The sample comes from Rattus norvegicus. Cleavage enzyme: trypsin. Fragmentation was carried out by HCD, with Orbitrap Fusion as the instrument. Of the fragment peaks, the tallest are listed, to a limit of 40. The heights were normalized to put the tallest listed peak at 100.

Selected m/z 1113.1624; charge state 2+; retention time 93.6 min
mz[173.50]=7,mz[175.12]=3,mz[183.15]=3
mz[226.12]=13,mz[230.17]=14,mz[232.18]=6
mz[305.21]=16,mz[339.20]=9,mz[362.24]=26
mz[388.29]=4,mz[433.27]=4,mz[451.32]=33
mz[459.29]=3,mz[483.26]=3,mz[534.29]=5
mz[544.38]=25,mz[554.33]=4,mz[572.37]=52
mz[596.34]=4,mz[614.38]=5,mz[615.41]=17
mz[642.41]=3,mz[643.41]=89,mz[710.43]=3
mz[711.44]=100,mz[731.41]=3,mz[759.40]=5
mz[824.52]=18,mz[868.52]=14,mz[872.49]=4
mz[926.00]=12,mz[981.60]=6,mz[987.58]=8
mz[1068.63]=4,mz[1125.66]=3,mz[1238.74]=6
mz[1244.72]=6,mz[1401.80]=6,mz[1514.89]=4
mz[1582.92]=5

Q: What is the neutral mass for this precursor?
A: The calculation (m/z − 1.00728) × 2 returns 2224.310 Da.

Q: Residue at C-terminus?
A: Residue: lysine (K).

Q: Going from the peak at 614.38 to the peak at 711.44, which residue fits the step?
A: Gap 97.06: proline (P), residue mass 97.05.

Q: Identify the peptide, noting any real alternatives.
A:
  (+304.21)-GPLAPQISGLYLPYK(+304.21)	99%

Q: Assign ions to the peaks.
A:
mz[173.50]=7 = none,mz[175.12]=3 = none,mz[183.15]=3 = none
mz[226.12]=13 = int(PQ),mz[230.17]=14 = none,mz[232.18]=6 = none
mz[305.21]=16 = intact tag,mz[339.20]=9 = int(PQI),mz[362.24]=26 = b1
mz[388.29]=4 = none,mz[433.27]=4 = none,mz[451.32]=33 = y1
mz[459.29]=3 = b2,mz[483.26]=3 = int(PQISG),mz[534.29]=5 = none
mz[544.38]=25 = a3,mz[554.33]=4 = none,mz[572.37]=52 = b3
mz[596.34]=4 = int(PQISGL),mz[614.38]=5 = y2,mz[615.41]=17 = a4
mz[642.41]=3 = none,mz[643.41]=89 = b4,mz[710.43]=3 = none
mz[711.44]=100 = y3,mz[731.41]=3 = none,mz[759.40]=5 = none
mz[824.52]=18 = y4,mz[868.52]=14 = b6,mz[872.49]=4 = none
mz[926.00]=12 = none,mz[981.60]=6 = b7,mz[987.58]=8 = y5
mz[1068.63]=4 = b8,mz[1125.66]=3 = b9,mz[1238.74]=6 = b10
mz[1244.72]=6 = y8,mz[1401.80]=6 = b11,mz[1514.89]=4 = b12
mz[1582.92]=5 = y11

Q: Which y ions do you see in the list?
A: y1, y2, y3, y4, y5, y8 and y11.